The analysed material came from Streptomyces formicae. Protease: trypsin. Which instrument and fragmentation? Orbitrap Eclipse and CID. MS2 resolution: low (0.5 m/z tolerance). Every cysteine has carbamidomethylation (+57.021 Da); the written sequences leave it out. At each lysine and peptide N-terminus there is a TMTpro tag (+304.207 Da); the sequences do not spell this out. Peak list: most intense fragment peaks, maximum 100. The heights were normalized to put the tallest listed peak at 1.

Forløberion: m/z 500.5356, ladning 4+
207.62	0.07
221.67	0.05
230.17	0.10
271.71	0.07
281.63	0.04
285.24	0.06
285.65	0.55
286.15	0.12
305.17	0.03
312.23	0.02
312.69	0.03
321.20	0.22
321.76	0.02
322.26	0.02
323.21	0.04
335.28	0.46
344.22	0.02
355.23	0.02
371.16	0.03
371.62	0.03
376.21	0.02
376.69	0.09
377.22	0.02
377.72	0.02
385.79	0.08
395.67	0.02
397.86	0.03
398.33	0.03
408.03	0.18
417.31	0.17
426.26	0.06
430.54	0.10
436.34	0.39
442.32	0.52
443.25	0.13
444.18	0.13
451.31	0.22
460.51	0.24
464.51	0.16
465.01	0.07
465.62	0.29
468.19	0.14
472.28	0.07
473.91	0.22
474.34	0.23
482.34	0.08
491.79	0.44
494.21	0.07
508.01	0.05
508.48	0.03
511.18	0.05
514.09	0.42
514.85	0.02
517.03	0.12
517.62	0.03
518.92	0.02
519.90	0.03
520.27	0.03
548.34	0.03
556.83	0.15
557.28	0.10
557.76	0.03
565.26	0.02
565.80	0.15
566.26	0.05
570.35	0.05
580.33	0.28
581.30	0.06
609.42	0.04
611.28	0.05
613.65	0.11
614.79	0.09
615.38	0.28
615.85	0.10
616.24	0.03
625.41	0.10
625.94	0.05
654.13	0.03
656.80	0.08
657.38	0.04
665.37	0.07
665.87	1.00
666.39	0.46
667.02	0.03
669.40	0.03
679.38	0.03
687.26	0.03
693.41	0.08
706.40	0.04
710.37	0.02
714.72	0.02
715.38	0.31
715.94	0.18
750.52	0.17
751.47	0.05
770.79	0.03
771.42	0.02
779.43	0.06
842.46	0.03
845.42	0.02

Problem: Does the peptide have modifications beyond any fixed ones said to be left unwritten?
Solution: No, none.

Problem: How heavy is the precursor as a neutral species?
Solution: With 1.00728 as the proton mass, (m/z − 1.00728) × 4 = 1998.113 Da.

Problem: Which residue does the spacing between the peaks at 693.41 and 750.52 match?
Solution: Measured gap 57.11 versus residue mass 57.02: a match to glycine (G).

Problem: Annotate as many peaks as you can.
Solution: [(451.31, "y1 +K"), (580.33, "y2 +E"), (693.41, "y3 +L"), (750.52, "y4 +G"), (565.80, "y7++ +QDH"), (615.38, "y8++ +V"), (665.87, "y9++ +T"), (715.38, "y10++ +V"), (442.32, "b1 +H"), (570.35, "b2 +Q"), (285.65, "b2++"), (669.40, "b3 +V"), (385.79, "b4++ +T"), (625.41, "b8++"), (436.34, "b9+++ +G"), (335.28, "b3++ or y6+++"), (556.83, "b7++ or y7-H2O++"), (443.25, "b1 13C"), (581.30, "y2 13C"), (751.47, "y4 13C")]

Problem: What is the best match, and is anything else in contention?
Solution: HQVTVQDHGLEK (confident, 99%)

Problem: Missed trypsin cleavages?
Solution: None present.

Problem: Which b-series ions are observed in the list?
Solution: b1, b2, b3, b4, b8 and b9.

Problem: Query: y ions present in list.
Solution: y1, y2, y3, y4, y7, y8, y9 and y10.